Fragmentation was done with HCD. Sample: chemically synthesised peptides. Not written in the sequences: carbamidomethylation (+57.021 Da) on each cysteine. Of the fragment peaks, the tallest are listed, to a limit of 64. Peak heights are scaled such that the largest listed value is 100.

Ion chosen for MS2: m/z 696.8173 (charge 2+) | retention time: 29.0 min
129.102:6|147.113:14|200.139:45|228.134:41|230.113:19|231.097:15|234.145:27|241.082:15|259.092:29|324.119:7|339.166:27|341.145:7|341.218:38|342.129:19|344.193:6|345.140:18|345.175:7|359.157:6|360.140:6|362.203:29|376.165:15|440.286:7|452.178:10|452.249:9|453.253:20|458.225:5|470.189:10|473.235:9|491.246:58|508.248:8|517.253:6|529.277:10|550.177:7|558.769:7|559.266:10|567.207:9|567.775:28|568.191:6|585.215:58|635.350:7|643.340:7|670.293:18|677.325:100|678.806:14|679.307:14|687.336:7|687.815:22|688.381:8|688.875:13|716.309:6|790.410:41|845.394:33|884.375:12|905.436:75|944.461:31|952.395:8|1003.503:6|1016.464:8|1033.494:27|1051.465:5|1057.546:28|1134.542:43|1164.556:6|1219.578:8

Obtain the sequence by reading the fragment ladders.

Neutral mass 1391.620 Da (precursor m/z 696.8173, 2+).

y series, C-terminal end first, starting from the mass of water plus a proton (19.018):
y1 147.113: +128.095 = K
y2 234.145: +87.032 = S
y3 362.203: +128.058 = Q
y4 491.246: +129.043 = E
y5 677.325: +186.079 = W
y6 790.410: +113.085 = L/I
y7 905.436: +115.026 = D
y8 1033.494: +128.058 = Q
y9 1134.542: +101.048 = T
Mass difference, last y ion to MH+: 258.09 = maybe E + E

b-ion series, N-terminus onward, starting at 1.007 (a proton):
b2 259.092: +258.085 = maybe E + E
b3 360.140: +101.048 = T
b ion 716.309: +356.169 = a gap, not read here

That gives (258.085 Da)TQDLWEQSK; these steps do not settle the rest. L = Leu or Ile.

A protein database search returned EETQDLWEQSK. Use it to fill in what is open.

258.085 Da is EE, whose residues add up to 258.085.
The peptide's calculated mass is 1391.620 Da.

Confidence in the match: confident
Matched peaks: {"y5": 677.325, "y7": 905.436, "y4": 491.246, "b5-18": 585.215, "y9": 1134.542, "y6": 790.410, "b2": 259.092, "y3": 362.203, "y9^2": 567.775, "y2": 234.145, "y5^2": 339.166, "y8": 1033.494, "parent-18^2": 687.815, "internal-TQ": 230.113, "b3-18": 342.129, "internal-TQD": 345.140, "b2-18": 241.082, "a2": 231.097, "y1": 147.113, "b7-18": 884.375, "y9-17^2": 559.266, "b4-18": 470.189, "y4-18": 473.235, "y8-17": 1016.464, "y8-18^2": 508.248, "y3-17": 345.175, "internal-ETQ-18": 341.145, "y9-18^2": 558.769, "y1-18": 129.102, "y8^2": 517.253, "internal-ETQ": 359.157, "b3": 360.140, "b6": 716.309, "y3-18": 344.193, "internal-TQDL": 458.225}